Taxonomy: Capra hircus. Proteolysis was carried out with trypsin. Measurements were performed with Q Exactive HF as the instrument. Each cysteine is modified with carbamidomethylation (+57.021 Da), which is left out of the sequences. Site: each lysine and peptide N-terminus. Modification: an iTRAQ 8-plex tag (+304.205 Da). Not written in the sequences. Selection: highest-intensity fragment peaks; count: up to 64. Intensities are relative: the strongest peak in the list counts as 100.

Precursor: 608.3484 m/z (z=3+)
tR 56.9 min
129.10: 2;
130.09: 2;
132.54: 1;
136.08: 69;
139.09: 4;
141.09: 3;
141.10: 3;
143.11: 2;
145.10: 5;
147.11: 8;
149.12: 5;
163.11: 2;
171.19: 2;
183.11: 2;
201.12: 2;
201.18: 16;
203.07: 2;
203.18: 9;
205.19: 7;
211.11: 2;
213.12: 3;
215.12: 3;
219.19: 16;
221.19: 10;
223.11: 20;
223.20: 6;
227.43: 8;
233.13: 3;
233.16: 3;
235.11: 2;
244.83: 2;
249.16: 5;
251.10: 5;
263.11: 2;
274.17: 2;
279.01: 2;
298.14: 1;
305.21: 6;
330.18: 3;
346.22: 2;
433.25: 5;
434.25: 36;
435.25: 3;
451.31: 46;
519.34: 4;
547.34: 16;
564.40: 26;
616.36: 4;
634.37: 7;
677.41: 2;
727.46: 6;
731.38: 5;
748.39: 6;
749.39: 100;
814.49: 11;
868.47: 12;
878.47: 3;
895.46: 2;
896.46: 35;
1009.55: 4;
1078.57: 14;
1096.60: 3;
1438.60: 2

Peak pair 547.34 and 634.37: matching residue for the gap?
A residue mass of 87.03, that of serine (S), matches the observed gap of 87.03.

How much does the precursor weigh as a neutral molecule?
M = (m/z − 1.00728) × 3 = 1822.023 Da.

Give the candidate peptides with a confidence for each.
ELSDFISYLK (confident, 99%)

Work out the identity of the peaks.
136.08: immonium Y, 183.11: internal-LS-H2O, 201.12: internal-LS, 223.11: internal-SY-CO, 251.10: internal-SY, 305.21: tag ion, 434.25: b1+, 451.31: y1+, 519.34: a2+, 547.34: b2+, 564.40: y2+, 616.36: b3-H2O+, 634.37: b3+, 727.46: y3+, 731.38: b4-H2O+, 749.39: b4+, 814.49: y4+, 868.47: a5+, 896.46: b5+, 1009.55: b6+, 1078.57: b7-H2O+